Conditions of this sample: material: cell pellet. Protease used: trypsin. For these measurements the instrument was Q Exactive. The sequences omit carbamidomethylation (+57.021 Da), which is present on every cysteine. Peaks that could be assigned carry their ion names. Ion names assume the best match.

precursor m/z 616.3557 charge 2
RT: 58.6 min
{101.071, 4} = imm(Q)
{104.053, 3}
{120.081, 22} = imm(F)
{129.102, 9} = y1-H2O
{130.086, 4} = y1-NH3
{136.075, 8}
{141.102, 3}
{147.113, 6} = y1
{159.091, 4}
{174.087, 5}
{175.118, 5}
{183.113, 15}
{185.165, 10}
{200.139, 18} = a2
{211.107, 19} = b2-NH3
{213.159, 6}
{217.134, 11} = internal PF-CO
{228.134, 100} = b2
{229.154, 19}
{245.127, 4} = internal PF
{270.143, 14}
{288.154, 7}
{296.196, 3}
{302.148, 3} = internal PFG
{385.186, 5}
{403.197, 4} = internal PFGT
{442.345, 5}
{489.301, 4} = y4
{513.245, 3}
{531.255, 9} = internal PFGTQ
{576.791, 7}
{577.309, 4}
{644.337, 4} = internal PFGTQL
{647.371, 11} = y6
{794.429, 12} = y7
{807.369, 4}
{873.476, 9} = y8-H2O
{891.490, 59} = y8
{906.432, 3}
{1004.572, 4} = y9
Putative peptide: INIPFGTQLTK [secure]
PTMs: none | Calculated monoisotopic mass: 1230.6972 Da | Mass error: -0.3 ppm | Matched intensity: 70% | Bond coverage: 6 of 10 | Source protein: EF-hand domain-containing protein (HMPREF9195_01865, A0AA87NL08) | Measured neutral mass: 1230.697 Da